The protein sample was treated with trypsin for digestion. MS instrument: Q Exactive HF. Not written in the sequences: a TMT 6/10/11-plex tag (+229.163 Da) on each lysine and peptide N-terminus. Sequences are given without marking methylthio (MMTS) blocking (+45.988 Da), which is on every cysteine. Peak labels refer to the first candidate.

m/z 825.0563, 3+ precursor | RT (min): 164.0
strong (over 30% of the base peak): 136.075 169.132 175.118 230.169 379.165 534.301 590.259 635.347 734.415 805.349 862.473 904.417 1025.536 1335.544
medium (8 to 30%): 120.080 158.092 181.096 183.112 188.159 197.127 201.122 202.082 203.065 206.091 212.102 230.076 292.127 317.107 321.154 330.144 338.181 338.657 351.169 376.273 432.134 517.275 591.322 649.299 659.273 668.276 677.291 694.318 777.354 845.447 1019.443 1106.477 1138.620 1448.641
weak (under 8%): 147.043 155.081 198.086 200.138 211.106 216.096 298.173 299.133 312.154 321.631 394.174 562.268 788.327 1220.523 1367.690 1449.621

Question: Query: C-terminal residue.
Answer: Arginine, symbol R.

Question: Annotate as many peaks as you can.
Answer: {"175.118": "y1 +R", "338.181": "y2 +Y", "534.301": "y4 +PV", "635.347": "y5 +T", "734.415": "y6 +V", "862.473": "y7 +Q", "1025.536": "y8 +Y", "1138.620": "y9 +I", "1367.690": "y11 +ND", "379.165": "b1 +C", "590.259": "b3 +PN", "677.291": "b4 +S", "805.349": "b5 +Q", "904.417": "b6 +V", "1019.443": "b7 +D", "1106.477": "b8 +S", "1220.523": "b9 +N", "1335.544": "b10 +D", "158.092": "y1-NH3", "321.154": "y2-NH3", "517.275": "y4-NH3", "845.447": "y7-NH3", "788.327": "b5-NH3", "351.169": "a1", "562.268": "a3", "649.299": "a4", "777.354": "a5", "169.132": "int(PV-CO)", "183.112": "int(VT-H2O)", "197.127": "int(PV)", "198.086": "int(SQ-H2O)", "201.122": "int(VT)", "202.082": "int(NS)", "203.065": "int(DS)", "212.102": "int(PN)", "216.096": "int(SQ)", "230.076": "int(ND)", "292.127": "int(YQ)", "298.173": "int(VTP)", "299.133": "int(PNS)", "317.107": "int(DSN)", "432.134": "int(DSND)", "136.075": "imm Y", "230.169": "cleaved tag"}

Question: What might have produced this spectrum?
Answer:
  CPNSQVDSNDIYQVTPVYR (0.99)

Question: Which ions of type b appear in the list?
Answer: b1, b3, b4, b5, b6, b7, b8, b9 and b10.

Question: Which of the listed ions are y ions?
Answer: y1, y2, y4, y5, y6, y7, y8, y9 and y11.

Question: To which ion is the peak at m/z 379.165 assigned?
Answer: m/z 379.165: b1, the first residue (C), charge 1+.

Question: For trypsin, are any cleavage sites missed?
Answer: The peptide contains none.